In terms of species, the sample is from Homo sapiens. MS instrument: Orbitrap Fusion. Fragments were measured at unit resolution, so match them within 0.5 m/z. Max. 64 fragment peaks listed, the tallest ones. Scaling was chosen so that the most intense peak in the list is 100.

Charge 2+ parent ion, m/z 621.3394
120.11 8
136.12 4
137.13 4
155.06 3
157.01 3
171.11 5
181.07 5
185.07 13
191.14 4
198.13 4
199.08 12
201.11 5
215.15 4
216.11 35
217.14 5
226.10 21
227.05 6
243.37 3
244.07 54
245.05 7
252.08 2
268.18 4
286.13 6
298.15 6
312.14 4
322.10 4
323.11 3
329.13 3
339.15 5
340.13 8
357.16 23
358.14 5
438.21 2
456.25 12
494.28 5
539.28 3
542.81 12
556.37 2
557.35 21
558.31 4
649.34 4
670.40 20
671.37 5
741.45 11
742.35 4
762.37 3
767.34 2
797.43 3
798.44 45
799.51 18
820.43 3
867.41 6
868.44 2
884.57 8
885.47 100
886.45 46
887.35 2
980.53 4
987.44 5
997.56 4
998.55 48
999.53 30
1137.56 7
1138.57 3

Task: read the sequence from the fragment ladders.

Precursor (2+) at m/z 621.3394: neutral mass 1240.664 Da.

y-ion ladder, read starting at the C-terminus, from H2O plus a proton (19.018):
y 185.07: +166.05 = a gap, left open
y 286.13: +101.06 = T
y 456.25: +170.12 = a gap that may be A + V, or G + L/I (this step gives no order)
y 557.35: +101.10 = T
y 670.40: +113.05 = L/I
y 741.45: +71.05 = A
y 798.44: +56.99 = G
y 885.47: +87.03 = S
y 998.55: +113.08 = L/I
End of the y ladder to MH+: 243.12 = a gap that may be D + K/Q, or E + N, or G + W, or R + S (this step gives no order)

b series, read from the N-terminus, beginning at a proton (1.007):
b2 244.07: +243.06 = a gap that may be D + K/Q, or E + N, or G + W, or R + S (this step gives no order)
b3 357.16: +113.09 = L/I

From these steps alone: {243.06}LSGALT{170.12}T{166.05}. Leu and Ile weigh the same, so both are written L.

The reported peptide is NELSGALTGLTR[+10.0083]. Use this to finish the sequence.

- NE: calculated 243.086, observed 243.06
- GL: calculated 170.106, observed 170.12
- R[+10.0083]: calculated 166.109, observed 166.05
Calculated mass 1240.665 Da; observed 1240.664 Da.

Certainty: high, 99%
Assigned peaks: 885.47 -> y9, 244.07 -> b2, 998.55 -> y10, 886.45 -> y9+i, 798.44 -> y8, 216.11 -> a2, 999.53 -> y10+i, 357.16 -> b3, 557.35 -> y5, 226.10 -> b2-H2O, 670.40 -> y6, 799.51 -> y8+i, 185.07 -> y1, 456.25 -> y4, 741.45 -> y7, 340.13 -> b3-NH3, 286.13 -> y2, 867.41 -> y9-H2O, 358.14 -> b3+i, 339.15 -> b3-H2O, 671.37 -> y6+i, 558.31 -> y5+i, 268.18 -> y2-H2O, 980.53 -> y10-H2O, 742.35 -> y7+i, 539.28 -> y5-H2O, 329.13 -> a3, 438.21 -> y4-H2O